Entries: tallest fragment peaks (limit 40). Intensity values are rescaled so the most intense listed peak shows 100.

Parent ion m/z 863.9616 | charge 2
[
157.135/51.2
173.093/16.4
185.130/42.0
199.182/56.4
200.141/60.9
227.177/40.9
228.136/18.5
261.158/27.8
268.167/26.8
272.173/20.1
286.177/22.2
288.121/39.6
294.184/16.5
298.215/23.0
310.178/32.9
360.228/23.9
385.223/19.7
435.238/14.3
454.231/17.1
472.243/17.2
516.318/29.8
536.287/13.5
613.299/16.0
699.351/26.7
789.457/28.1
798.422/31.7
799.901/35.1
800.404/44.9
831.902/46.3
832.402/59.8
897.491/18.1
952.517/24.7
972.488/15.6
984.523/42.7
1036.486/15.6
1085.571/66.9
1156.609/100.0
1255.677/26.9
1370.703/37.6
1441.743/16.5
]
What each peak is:
- 272.173: y2
- 435.238: y3
- 536.287: y4
- 699.351: y5
- 798.422: y6
- 897.491: y7
- 984.523: y8
- 1085.571: y9
- 1156.609: y10
- 1255.677: y11
- 1370.703: y12
- 1441.743: y13
- 185.130: b2
- 286.177: b3
- 472.243: b5
- 268.167: b3-H2O
- 454.231: b5-H2O
- 157.135: a2
- 173.093: int TA
- 288.121: int TAD
Match: ALTADVATSVVYTYPR [very strong, 99%]
PTMs: none
Chemical formula: C78H123N19O25
Error: +8.6 ppm
Bond coverage: 13 of 15
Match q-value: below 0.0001
Residues the ladder does not order: A1-L2, P15-R16

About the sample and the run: Source organism: Bombyx mori. Sample conditions: material: whole animal; time: egg, freshly laid (white); stage: egg. The enzyme used for digestion was trypsin. Mass spectrometer Orbitrap Exploris 480, fragmentation HCD.